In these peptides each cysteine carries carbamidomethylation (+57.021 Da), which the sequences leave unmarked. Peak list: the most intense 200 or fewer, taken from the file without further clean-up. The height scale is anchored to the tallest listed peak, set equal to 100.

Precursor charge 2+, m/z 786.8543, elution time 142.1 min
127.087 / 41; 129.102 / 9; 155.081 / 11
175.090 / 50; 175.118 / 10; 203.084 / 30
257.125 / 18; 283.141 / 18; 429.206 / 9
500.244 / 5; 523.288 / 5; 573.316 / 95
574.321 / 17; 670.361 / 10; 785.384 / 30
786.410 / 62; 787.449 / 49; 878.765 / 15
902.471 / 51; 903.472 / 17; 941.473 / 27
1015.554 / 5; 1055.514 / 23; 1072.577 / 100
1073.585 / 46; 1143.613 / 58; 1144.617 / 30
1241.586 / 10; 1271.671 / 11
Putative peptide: AMEDANGVDFTQFK
Match confidence: fairly confident
Mods: none | Chemical formula: C68H101N17O24S | Monoisotopic mass: 1571.6926 Da | Error: +0.9 ppm | Bond coverage: 6 of 13 | Protein match: Aminopeptidase N (pepN, Q88LB8) | Taxon: Pseudomonas putida | Precursor neutral mass: 1571.694 Da | Order not fixed by the main ion series: A1-M2, D4-A5, G7-D9, T11-K14
Fragment ions: y1-H2O 129.10, a2 175.09, b2 203.08, y4 523.29, y5 670.36, y8 941.47, y9 1055.51, y11 1241.59
Another precursor seems to contribute: ATQQAGLDTIPAMVR [z=2] - y1 175.12, b4 429.21, b5 500.24, y5 573.32, b8 785.38, y7 787.45, y8 902.47, y10 1072.58, y11 1143.61, y12 1271.67

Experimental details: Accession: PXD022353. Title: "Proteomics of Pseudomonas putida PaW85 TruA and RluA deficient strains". Taxon: Pseudomonas putida KT2440. Enzymatic digestion was performed using trypsin. Note that the instrument was LTQ Orbitrap XL.